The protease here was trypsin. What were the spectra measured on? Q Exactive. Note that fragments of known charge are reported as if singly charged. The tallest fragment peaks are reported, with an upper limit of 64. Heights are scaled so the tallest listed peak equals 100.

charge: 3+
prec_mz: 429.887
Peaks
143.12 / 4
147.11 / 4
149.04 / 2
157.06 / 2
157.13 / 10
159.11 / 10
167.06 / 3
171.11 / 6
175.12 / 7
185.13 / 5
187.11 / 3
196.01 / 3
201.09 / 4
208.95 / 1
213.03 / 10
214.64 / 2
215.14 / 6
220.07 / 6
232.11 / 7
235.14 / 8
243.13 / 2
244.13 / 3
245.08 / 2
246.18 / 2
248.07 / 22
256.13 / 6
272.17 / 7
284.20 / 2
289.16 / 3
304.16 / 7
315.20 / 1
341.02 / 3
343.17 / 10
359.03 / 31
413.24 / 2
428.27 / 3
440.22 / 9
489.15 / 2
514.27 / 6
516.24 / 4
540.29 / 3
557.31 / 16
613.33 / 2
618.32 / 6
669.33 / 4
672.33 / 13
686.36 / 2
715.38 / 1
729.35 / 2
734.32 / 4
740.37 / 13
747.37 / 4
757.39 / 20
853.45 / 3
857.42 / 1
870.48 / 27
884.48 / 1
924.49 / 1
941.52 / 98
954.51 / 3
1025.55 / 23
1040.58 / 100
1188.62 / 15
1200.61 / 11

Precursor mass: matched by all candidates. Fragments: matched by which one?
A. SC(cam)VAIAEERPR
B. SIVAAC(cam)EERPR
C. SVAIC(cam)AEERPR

SC(cam)VAIAEERPR (A).

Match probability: 99%
Labelled peaks: 143.12 [internal VA-CO] | 157.13 [internal AI-CO] | 171.11 [internal VA] | 175.12 [y1] | 185.13 [internal AI] | 201.09 [internal AE] | 214.64 [y3(2+)] | 220.07 [a2] | 248.07 [b2] | 272.17 [y2] | 284.20 [internal VAI] | 428.27 [y3] | 540.29 [y4-NH3] | 557.31 [y4] | 669.33 [y5-NH3] | 686.36 [y5] | 740.37 [y6-NH3] | 757.39 [y6] | 853.45 [y7-NH3] | 870.48 [y7] | 924.49 [y8-NH3] | 941.52 [y8] | 1040.58 [y9] | 1200.61 [y10]